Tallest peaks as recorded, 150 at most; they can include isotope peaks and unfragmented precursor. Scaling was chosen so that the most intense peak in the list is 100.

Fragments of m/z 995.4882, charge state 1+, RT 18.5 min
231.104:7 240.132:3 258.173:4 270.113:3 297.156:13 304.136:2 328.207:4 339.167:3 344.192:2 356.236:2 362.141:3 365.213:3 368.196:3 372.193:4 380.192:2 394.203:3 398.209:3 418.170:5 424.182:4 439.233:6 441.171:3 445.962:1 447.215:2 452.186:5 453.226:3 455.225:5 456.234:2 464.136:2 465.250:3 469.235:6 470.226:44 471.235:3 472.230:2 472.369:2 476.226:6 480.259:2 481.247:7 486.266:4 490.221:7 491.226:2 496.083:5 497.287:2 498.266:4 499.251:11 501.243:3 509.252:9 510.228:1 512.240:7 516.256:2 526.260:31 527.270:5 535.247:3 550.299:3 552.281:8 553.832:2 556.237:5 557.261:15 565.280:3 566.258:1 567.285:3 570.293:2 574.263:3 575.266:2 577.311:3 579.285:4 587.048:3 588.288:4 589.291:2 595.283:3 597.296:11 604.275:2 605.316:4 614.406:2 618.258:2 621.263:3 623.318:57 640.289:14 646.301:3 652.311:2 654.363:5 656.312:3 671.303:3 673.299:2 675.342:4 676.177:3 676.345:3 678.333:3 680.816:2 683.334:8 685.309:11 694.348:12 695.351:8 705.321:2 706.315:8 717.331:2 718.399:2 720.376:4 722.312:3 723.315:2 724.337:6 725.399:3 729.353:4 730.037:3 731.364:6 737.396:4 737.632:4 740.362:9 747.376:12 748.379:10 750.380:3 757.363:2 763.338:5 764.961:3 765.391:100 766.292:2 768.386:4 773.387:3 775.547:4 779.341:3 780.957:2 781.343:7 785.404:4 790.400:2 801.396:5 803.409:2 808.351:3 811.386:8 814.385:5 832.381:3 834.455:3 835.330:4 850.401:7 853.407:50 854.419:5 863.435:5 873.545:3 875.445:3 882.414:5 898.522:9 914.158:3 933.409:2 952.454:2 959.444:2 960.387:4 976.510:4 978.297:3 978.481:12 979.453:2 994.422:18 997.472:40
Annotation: y2 = 231.10; b3 = 240.13; PAQ internal = 297.16; APAQ internal = 368.20; b5 = 439.23; y5 = 470.23; y5 isotope = 471.24; y5 2nd isotope = 472.23; PAQSP internal = 481.25; a6 = 498.27; b6-NH3 = 509.25; b6 = 526.26; b6 isotope = 527.27; PAQSPA internal = 552.28; y6 = 557.26; b7-H2O = 605.32; b7 = 623.32; y7 = 685.31; b8 = 694.35; b8 isotope = 695.35; a9 = 737.40; b9-H2O = 747.38; b9-H2O isotope = 748.38; b9 = 765.39; y9 = 853.41; y9 isotope = 854.42; precursor-NH3 = 978.48
Sequences that fit:
1. AAPAQSPAAPD 99%
Bonds covered: 8 of 10 | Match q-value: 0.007 | Protein match: Serine beta-lactamase-like protein LACTB, mitochondrial (LACTB, P83111) | Protein positions: 63-73 | Precursor neutral mass: 994.481 Da | Order taken from the database: P10-D11

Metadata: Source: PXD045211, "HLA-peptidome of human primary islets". Sample source (organism): Homo sapiens. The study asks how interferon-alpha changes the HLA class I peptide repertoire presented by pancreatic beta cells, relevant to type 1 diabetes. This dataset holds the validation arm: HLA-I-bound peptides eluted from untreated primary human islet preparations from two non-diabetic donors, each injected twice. Recorded for this sample: material: pancreatic islets; clinical group: non-diabetic donor; treatment: none (untreated); extract: HLA class I-bound peptides (W6/32 immunoprecipitation). No enzymatic digestion preceded the measurement of these peptides. Instrument = timsTOF SCP.